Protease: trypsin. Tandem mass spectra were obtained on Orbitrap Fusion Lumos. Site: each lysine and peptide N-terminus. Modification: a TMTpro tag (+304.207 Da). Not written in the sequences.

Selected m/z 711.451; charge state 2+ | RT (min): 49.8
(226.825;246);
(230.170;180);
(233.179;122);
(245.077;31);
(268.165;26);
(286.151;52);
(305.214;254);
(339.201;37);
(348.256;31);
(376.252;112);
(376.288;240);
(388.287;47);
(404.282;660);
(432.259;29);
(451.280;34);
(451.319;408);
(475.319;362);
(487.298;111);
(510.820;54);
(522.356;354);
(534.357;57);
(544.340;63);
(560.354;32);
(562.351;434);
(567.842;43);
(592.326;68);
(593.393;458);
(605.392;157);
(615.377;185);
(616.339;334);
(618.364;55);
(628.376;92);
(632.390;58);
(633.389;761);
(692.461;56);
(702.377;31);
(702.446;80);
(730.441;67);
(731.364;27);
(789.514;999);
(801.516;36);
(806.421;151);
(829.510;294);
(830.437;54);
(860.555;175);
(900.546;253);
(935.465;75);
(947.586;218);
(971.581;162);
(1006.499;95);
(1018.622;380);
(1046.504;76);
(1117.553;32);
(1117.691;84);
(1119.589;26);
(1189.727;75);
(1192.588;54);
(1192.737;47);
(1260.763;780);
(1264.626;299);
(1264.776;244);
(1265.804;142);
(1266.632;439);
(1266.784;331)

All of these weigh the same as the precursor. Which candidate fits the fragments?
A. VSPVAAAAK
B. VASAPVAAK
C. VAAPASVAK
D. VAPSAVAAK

Answer: B, VASAPVAAK.

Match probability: 99%
Fragment ions:
| m/z | ion |
|---|---|
| 451.319 | y_1+ |
| 522.356 | y_2+ |
| 593.393 | y_3+ |
| 692.461 | y_4+ |
| 789.514 | y_5+ |
| 860.555 | y_6+ |
| 947.586 | y_7+ |
| 1018.622 | y_8+ |
| 404.282 | b_1+ |
| 475.319 | b_2+ |
| 562.351 | b_3+ |
| 633.389 | b_4+ |
| 730.441 | b_5+ |
| 829.510 | b_6+ |
| 900.546 | b_7+ |
| 971.581 | b_8+ |
| 544.340 | b_3-H2O+ |
| 615.377 | b_4-H2O+ |
| 376.288 | a_1+ |
| 534.357 | a_3+ |
| 605.392 | a_4+ |
| 801.516 | a_6+ |
| 702.446 | precursor-H2O++ |
| 268.165 | internal APV |
| 339.201 | internal APVA |
| 305.214 | tag ion |
Probably co-isolated: ASEVDEALQR/2 at m/z 711.38, with y_4+ 487.298, b_3+ 592.326, y_5+ 616.339, y_6+ 731.364, b_5+ 806.421, y_7+ 830.437, b_6+ 935.465, b_7+ 1006.499, y_9+ 1046.504, b_8+ 1119.589